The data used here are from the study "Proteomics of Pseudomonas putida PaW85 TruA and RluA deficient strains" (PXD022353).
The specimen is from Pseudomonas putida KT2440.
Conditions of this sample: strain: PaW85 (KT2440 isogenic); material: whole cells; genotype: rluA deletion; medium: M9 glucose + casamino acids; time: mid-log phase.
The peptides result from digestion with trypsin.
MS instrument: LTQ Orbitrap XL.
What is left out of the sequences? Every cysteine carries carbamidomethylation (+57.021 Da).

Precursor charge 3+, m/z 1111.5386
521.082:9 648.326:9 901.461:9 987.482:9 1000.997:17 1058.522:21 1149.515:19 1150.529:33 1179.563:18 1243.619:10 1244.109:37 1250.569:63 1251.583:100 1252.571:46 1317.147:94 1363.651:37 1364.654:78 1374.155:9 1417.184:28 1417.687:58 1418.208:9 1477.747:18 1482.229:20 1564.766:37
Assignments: 1000.997 (y18++), 1058.522 (y19++), 1179.563 (y21++), 1244.109 (y22++), 1374.155 (y24++), 1417.687 (y25++), 1482.229 (y26++)
Best match: GLAGAESIFEQ[+0.9840]LDEAPEVDTGTVEKERVEGR - 55%